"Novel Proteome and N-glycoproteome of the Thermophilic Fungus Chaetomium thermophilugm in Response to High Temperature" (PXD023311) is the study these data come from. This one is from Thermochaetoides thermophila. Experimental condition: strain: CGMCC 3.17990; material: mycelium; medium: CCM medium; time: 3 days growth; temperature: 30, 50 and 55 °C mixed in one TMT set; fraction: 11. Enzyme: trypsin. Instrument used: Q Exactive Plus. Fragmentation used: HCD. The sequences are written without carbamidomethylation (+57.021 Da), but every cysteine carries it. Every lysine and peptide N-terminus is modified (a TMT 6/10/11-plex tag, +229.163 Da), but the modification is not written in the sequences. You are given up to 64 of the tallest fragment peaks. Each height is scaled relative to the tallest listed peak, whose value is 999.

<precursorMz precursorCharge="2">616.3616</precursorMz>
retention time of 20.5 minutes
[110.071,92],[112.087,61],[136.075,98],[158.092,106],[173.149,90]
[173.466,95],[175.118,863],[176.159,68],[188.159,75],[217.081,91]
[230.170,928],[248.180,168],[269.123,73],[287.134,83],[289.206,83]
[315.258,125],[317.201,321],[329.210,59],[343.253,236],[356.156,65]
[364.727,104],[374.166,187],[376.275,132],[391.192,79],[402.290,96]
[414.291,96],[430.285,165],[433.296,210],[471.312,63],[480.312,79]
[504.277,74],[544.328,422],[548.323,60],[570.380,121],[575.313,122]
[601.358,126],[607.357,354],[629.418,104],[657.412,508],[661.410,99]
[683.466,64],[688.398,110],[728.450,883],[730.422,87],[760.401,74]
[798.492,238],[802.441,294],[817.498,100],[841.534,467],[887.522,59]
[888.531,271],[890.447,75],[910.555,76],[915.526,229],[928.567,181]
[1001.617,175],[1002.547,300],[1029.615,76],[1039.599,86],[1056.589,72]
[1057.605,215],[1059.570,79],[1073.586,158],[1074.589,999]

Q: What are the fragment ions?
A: 112.087 -> immonium R-NH3, 158.092 -> y1-NH3, 175.118 -> y1, 217.081 -> SE internal, 230.170 -> cleaved tag, 287.134 -> y2-NH3, 289.206 -> a1, 317.201 -> b1, 374.166 -> y3-NH3, 391.192 -> y3, 402.290 -> a2, 430.285 -> b2, 504.277 -> y4, 544.328 -> b3, 575.313 -> y5, 607.357 -> parent-H2O++, 629.418 -> a4, 657.412 -> b4, 688.398 -> y6, 728.450 -> b5, 802.441 -> y7, 841.534 -> b6, 910.555 -> b7-H2O, 915.526 -> y8, 928.567 -> b7, 1029.615 -> a8, 1039.599 -> b8-H2O, 1057.605 -> b8

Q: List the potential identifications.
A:
#1 SINLALSER 99%

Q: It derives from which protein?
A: Kynurenine 3-monooxygenase (BNA4, G0S2M8, Chaetomium thermophilum), residues 52 to 60.